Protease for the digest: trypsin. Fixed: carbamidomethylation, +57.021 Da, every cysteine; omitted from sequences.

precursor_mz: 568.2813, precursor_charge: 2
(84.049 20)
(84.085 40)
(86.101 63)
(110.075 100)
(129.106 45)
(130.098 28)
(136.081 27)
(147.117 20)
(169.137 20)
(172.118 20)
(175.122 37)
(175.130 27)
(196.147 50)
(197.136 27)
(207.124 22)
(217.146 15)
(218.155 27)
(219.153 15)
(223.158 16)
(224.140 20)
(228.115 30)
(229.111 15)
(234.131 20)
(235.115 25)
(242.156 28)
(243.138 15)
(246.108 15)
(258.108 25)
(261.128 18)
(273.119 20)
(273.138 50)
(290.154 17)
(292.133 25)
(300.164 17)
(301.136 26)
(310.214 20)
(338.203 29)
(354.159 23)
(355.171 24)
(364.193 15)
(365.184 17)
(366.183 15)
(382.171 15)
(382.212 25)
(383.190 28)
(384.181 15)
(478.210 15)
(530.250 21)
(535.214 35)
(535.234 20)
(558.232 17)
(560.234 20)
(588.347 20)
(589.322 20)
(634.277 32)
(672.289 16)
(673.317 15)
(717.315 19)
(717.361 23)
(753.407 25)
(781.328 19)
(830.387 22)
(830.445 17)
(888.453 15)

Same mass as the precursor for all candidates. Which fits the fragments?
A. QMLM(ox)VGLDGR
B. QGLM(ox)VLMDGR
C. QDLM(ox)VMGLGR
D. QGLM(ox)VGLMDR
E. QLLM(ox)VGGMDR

Result: E, QLLM(ox)VGGMDR. The b and y ions that match come to 1 for A, 2 for B, 1 for C, 2 for D and 7 for E.

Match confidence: secure
Matched peaks:
| m/z | ion |
|---|---|
| 175.122 | y1 |
| 290.154 | y2 |
| 478.210 | y4 |
| 535.234 | y5 |
| 634.277 | y6 |
| 781.328 | y7 |
| 242.156 | b2 |
| 273.119 | y2-NH3 |
| 382.171 | y7-H2O++ |
| 224.140 | b2-H2O |
| 338.203 | b3-NH3 |